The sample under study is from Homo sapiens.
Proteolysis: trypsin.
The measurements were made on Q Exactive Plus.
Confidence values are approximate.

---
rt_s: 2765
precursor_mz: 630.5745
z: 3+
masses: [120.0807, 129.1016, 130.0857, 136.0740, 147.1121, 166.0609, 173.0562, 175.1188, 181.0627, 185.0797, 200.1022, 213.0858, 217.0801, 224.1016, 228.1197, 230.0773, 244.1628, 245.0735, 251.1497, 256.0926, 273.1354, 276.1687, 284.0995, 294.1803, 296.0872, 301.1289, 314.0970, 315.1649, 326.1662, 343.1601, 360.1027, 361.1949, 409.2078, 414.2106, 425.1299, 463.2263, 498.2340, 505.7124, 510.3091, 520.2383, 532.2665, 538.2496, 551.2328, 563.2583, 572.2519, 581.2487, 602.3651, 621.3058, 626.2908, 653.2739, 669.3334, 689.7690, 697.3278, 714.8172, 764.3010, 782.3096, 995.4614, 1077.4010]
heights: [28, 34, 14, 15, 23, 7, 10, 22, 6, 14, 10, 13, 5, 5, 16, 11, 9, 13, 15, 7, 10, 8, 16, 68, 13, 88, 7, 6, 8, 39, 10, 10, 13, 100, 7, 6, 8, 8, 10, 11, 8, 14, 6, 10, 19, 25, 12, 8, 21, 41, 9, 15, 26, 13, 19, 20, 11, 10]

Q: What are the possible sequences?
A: YHLPDAES[+79.9663]DEDEDFK - firm, 99%

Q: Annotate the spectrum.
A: b3 414.21; b2 301.13; y2 294.18; y5 653.27; y1-H2O 129.10; imm. F 120.08; b6 697.33; y1 147.11; b5 626.29; y6 782.31; y6-H2O 764.30; imm. Y 136.07; y12-H3PO4++ 689.77; internal HL 251.15; y4 538.25; y1-NH3 130.09; internal DE 245.07; internal PD 213.09; y3 409.21; y4-H2O 520.24; a2 273.14; internal DED 360.10; a6 669.33; y2-H2O 276.17; b9-H3PO4++ 505.71; internal HLPD 463.23; internal DE-CO 217.08

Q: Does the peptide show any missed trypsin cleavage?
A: Missed cleavages: none.